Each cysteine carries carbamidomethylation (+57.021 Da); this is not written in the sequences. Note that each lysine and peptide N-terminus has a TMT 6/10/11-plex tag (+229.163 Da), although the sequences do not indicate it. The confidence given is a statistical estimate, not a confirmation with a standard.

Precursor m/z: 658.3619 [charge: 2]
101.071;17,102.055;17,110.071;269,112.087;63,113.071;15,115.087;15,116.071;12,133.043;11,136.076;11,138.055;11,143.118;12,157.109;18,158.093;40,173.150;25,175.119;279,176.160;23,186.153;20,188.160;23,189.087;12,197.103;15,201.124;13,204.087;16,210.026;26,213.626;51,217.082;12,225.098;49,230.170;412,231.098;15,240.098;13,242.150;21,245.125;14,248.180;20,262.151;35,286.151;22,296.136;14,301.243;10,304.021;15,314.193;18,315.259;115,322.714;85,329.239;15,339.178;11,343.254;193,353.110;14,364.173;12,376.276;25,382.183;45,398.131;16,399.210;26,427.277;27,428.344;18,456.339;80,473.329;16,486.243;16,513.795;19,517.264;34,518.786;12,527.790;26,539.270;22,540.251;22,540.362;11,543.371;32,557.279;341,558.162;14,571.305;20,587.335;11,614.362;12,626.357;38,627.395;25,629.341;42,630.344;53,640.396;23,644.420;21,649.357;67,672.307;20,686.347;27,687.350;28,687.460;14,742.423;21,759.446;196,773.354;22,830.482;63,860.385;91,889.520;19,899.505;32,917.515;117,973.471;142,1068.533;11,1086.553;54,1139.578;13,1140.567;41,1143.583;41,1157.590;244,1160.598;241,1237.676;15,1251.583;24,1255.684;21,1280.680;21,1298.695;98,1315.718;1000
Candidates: {"LLSTDASHSR": 0.99}
Precursor error: -0.2 ppm | Explained intensity: 68% | Backbone bonds with an ion: 9 of 9 | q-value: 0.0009 | Protein: Collagen alpha-1(XVII) chain (COL17A1, Q9UMD9) | Residues: 1281-1290 | Precursor neutral mass: 1314.709 Da
Interpreted peaks: precursor 1315.718; intact tag 230.170; y5 557.279; y1 175.119; H immonium 110.071; b5 759.446; b1 343.254; y9 973.471; b7 917.515; a1 315.259; y8 860.385; b2 456.339; precursor-18^2 649.357; b6 830.482; R-17 immonium 112.087; internal-SH 225.098; y3-17 382.183; y1-17 158.093; y2 262.151; b7-18 899.505; b3 543.371; b8^2 527.790; y3 399.210; y7 773.354; y5-17 540.251; y5-18 539.270; b4 644.420; y6 672.307; b9^2 571.305; a7 889.520; a2 428.344; y1-18 157.109; y4 486.243; internal-SH-28 197.103; internal-ASH 296.136; y2-17 245.125; internal-LS 201.124; internal-TD 217.082; internal-ST 189.087; b8-18^2 518.786

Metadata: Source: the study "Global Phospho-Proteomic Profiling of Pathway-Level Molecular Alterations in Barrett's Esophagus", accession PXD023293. The sample was taken from Homo sapiens. Conditions of this sample: material: esophageal biopsy; multiplexed: Barrett's esophagus, paired adjacent normal and non-Barrett's control biopsies. The peptides come from proteins digested with trypsin. The data come from Q Exactive HF-X. Fragment m/z values are singly charged equivalents where a charge could be assigned, and as recorded otherwise.